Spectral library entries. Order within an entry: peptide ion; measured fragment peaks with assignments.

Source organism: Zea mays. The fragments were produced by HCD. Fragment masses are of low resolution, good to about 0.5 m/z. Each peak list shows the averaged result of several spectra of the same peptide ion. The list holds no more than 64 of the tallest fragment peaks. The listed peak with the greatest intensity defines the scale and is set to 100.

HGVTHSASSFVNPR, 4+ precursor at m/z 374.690
129.44 18
136.15 39
137.30 20
140.23 9
143.13 22
157.14 10 y1-H2O
158.12 18 y1-NH3
159.14 9
171.13 14
175.18 100 y1
176.40 24
185.14 14
187.14 10
195.15 24 b2
213.12 9
215.14 9
234.18 18
235.09 10
252.76 39
255.18 31
257.71 9
266.69 52 b5^2
272.22 79 y2
273.16 12
276.25 11
287.47 25
294.20 10 b3
295.22 10
297.02 14
301.29 71
310.26 74 b6^2
322.62 16
335.20 9
336.89 59 b7-H2O^2
345.80 37 b7^2
351.17 9
352.28 9
365.29 20
366.39 9
368.28 10 y3-H2O or y10^3
369.20 30
377.26 19 b4-H2O
380.37 43 b8-H2O^2
386.29 67 y3
387.27 13 y3 isotope
389.31 25 b8^2
395.29 16 b4
397.25 11
402.28 12
405.89 10
414.87 57
416.03 13
423.88 34 b9-H2O^2
432.89 12 b9^2
485.35 25 y4
486.35 13
501.35 29
532.35 17 b5
536.33 16
572.43 30
579.38 13
649.41 9
650.50 13
846.50 9
Estimated probability: 0.99

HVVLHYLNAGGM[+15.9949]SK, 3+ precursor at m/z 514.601
129.36 27
130.16 12
135.97 100 immonium Y
136.99 9
147.16 15 y1
175.20 10
177.11 9
199.13 9
209.21 39 a2
221.15 72
222.24 11
225.20 9 b4^2
234.17 15 y2
237.19 29 b2
249.26 19
251.22 8
279.62 20
293.80 95 b5^2
318.30 15 b3-H2O
336.27 26 b3
350.29 16
361.32 19
375.34 52 b6^2
381.24 16 y3
421.37 11
431.42 25
449.34 63 b4
450.33 16 b4 isotope
468.21 16
477.33 13
488.64 16
493.44 18
495.30 17 y5
496.36 13
502.37 23
506.05 9
508.65 8
524.35 8 b9^2
537.39 12
547.45 13 y10^2
558.44 30 a5
566.34 16 y6
581.48 15 b11^2
586.48 61 b5
587.51 14 b5 isotope
599.32 17
600.23 9
615.37 12
616.41 52
617.42 8
652.41 12
653.56 9
663.35 8 y7-NH3
680.44 41 y7
729.50 36
749.51 8 b6
760.59 11
761.47 50
762.46 27
769.54 14
793.51 23 y8
794.50 11 y8 isotope
892.55 17
956.54 10 y9
Estimated probability: 0.99